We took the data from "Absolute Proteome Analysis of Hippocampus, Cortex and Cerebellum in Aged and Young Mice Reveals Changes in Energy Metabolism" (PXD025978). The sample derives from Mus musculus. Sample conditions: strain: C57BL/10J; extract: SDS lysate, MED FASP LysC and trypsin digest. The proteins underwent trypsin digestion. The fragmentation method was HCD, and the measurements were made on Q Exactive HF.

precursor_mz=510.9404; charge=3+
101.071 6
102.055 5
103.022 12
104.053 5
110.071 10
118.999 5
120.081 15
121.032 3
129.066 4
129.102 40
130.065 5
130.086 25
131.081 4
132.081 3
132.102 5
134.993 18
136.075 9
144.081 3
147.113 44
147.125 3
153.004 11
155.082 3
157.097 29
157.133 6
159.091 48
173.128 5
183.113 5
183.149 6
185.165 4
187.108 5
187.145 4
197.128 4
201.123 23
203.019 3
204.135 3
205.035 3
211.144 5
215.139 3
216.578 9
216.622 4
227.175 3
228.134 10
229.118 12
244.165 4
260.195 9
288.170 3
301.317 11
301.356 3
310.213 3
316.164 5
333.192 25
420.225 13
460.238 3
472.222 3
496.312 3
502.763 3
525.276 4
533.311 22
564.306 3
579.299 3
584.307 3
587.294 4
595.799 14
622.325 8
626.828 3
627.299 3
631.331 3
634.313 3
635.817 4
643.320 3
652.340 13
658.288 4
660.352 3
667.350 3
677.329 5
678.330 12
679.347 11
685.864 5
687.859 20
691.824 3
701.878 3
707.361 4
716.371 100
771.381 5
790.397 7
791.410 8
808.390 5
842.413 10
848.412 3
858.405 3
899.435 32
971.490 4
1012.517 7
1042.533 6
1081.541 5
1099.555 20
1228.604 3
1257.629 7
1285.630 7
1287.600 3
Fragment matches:
101.071 → internal-GA-CO
102.055 → E immonium
129.066 → internal-GA
129.102 → a2
130.086 → y1-NH3
147.113 → y1
157.097 → b2
159.091 → W immonium
173.128 → internal-LS-CO
183.113 → internal-LS-H2O
201.123 → internal-LS
228.134 → b3
229.118 → internal-DL
316.164 → y2-NH3
333.192 → y2
420.225 → y3
502.763 → y8++
533.311 → y4
587.294 → y9-NH3++
595.799 → y9++
652.340 → y10++
679.347 → y11-NH3++
687.859 → y11++
707.361 → y12-H2O++
716.371 → y12++
848.412 → y7
Possible identities:
- VGALWREADLSWK, probability 0.99
Modified residues: none | Chemical formula: C71H107N19O19 | Intensity explained: 54% | Bonds covered: 10 of 12 | From protein: Eukaryotic translation initiation factor 4 gamma 3 (Eif4g3, Q80XI3) | Location: 1366-1378 | Protein's organism: Mus musculus | Order taken from the database: E7-D9